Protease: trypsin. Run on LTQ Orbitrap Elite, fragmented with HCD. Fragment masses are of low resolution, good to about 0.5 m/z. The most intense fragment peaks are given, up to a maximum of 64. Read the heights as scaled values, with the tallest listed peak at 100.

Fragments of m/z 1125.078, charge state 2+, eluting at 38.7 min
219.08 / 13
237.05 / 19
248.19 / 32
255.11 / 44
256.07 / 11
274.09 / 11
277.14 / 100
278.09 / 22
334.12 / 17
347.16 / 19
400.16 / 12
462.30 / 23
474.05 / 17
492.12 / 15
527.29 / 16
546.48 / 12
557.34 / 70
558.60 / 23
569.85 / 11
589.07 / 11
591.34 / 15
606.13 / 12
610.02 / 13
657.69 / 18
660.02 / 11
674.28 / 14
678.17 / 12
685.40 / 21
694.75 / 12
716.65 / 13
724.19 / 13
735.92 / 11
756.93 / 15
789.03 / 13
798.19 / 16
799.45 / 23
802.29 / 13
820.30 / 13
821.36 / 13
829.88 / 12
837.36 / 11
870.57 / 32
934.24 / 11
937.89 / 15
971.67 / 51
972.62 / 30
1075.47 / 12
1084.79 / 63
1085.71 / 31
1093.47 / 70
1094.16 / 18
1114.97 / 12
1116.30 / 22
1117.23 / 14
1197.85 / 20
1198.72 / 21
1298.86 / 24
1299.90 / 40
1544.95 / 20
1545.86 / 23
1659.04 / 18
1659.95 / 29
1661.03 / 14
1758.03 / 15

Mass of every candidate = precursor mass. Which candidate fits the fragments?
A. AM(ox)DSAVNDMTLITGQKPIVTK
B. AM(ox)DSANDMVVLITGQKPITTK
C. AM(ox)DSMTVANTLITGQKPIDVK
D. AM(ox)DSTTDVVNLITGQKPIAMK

(A)

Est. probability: 0.99
Marked peaks: 248.19 y2 | 347.16 y3 | 557.34 y5 | 685.40 y6 | 870.57 y8 | 971.67 y9 | 1084.79 y10 | 1197.85 y11 | 1298.86 y12 | 1544.95 y14 | 1659.04 y15 | 1758.03 y16 | 219.08 b2 | 334.12 b3 | 492.12 b5 | 591.34 b6 | 820.30 b8 | 802.29 b8-H2O | 1116.30 precursor-H2O^2+ | 972.62 y9 isotope | 1085.71 y10 isotope | 1545.86 y14 isotope